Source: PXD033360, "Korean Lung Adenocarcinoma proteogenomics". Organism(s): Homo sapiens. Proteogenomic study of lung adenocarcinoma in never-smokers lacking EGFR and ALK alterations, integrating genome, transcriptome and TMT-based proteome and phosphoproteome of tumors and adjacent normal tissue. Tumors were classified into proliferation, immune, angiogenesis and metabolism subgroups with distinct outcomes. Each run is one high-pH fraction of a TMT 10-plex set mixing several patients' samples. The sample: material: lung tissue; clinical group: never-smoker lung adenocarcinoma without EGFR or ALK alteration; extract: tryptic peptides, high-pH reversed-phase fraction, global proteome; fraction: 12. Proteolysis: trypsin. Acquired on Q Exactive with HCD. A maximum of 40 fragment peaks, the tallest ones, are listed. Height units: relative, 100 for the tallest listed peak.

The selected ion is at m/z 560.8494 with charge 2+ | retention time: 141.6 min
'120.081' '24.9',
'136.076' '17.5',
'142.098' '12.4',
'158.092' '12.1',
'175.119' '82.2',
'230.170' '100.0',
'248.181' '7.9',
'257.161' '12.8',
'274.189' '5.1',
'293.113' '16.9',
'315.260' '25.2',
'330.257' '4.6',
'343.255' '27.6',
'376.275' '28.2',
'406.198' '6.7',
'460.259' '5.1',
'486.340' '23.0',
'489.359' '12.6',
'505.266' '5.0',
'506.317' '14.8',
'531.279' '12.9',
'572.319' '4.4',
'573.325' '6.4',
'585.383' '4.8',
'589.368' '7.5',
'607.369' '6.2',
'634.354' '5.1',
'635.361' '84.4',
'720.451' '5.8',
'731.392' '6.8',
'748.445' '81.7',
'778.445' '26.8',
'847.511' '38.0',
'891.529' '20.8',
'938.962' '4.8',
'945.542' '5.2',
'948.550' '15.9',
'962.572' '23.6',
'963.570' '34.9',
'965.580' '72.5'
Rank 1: (tmt)-LYELVVR 0.99
PTMs: a TMT 6/10/11-plex tag on the N-terminus
Elemental formula: C50[13C]4H90N11[15N]O13
Explained intensity: 65%
Backbone bonds with an ion: 6 of 6
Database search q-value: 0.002
Protein: Laminin subunit beta-2 (LAMB2, P55268)
Residues: 274-280
Organism: Homo sapiens
Precursor neutral mass: 1119.684 Da
Specificity: one end was not made by the enzyme
Order not fixed by the main ion series: none
Marked peaks:
  136.08 imm(Y)
  158.09 y1-NH3
  175.12 y1
  230.17 intact tag
  257.16 y2-NH3
  274.19 y2
  293.11 YE internal
  315.26 a1
  343.26 b1
  406.20 YEL internal
  486.34 y4
  505.27 YELV internal
  506.32 b2
  607.37 a3
  635.36 b3
  720.45 a4
  748.45 b4
  778.45 y6
  847.51 b5